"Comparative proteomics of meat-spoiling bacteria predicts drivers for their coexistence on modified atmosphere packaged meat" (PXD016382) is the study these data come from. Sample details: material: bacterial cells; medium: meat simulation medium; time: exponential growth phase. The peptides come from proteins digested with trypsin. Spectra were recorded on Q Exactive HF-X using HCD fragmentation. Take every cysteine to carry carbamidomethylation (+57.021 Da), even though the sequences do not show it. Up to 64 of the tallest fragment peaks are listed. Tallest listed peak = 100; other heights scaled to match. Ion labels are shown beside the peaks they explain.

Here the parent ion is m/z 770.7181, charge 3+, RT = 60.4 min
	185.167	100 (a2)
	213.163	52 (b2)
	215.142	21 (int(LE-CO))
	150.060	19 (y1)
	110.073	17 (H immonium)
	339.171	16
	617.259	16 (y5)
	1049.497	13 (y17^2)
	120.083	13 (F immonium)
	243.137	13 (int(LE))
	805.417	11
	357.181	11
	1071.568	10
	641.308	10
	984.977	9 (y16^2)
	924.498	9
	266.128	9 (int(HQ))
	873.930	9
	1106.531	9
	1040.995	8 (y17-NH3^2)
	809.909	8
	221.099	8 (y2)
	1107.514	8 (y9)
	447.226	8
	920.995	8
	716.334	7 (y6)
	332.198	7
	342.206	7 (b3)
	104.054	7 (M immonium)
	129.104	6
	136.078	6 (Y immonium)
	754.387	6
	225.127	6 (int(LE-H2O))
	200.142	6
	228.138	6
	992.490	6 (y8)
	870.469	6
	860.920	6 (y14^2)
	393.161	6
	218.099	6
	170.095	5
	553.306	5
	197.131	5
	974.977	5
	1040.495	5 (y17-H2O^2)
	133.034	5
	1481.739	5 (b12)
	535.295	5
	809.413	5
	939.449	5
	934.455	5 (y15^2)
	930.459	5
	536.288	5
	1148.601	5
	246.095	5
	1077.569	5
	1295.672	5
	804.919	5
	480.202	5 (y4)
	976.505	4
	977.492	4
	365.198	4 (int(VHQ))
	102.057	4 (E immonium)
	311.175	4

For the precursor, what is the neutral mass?
(m/z − 1.00728) × 3 = 2309.132 Da.

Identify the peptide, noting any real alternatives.
VLETFDQEKIDYIVHQMAM, probability 99%

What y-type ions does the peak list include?
y1, y2, y4, y5, y6, y8, y9, y14, y15, y16 and y17.

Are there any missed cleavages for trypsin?
Count: 1. Location: after K9.

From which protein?
Aldehyde-alcohol dehydrogenase (adhE, A0AAW9JXB7, Carnobacterium maltaromaticum), residues 35 to 53.